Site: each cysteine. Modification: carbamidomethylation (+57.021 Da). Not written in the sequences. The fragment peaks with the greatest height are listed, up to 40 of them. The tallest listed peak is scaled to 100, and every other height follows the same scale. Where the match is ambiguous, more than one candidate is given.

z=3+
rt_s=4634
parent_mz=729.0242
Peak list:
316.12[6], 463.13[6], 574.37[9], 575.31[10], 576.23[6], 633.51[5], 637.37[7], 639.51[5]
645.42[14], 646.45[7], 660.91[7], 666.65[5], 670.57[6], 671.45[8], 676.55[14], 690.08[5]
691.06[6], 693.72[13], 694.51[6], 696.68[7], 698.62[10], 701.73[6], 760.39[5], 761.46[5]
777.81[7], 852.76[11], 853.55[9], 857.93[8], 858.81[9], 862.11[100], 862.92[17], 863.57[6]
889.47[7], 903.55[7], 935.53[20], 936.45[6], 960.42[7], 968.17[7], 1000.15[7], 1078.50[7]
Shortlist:
* DAEM(+15.99)PATEK(+8.01)DLAEDAPWK(+8.01)K(+8.01) - 99%
Chemical formula: C75[13C]18H145N17[15N]6O34S
Mass error: +1.7 ppm
Matched intensity: 48%
Cleavages seen: 8 of 18
From protein: Filamin-A (FLNA, P21333)
Residues: 25-43
Protein's organism: Homo sapiens
Labelled peaks:
m/z 316.12: b3
m/z 463.13: b4
m/z 574.37: y4
m/z 575.31: y15+++
m/z 645.42: y5
m/z 646.45: y5 13C
m/z 760.39: y6
m/z 862.11: y15++
m/z 889.47: y7
m/z 935.53: y16++
m/z 960.42: y8
m/z 1000.15: y17++

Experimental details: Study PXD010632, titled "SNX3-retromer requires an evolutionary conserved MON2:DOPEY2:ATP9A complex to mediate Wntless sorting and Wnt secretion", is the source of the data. This one is from Homo sapiens. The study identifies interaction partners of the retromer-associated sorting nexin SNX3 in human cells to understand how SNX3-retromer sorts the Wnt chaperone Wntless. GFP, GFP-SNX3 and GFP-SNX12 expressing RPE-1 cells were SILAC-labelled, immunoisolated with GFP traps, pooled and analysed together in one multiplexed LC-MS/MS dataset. Sample details: strain: RPE-1; material: cell lysate; extract: GFP nanotrap immunoprecipitation; silac channels: GFP (light), GFP-SNX3 (medium), GFP-SNX12 (heavy). Cleaved with trypsin. Instrument: LTQ Orbitrap Velos; fragmentation: CID. Fragment m/z values are accurate only to about 0.5.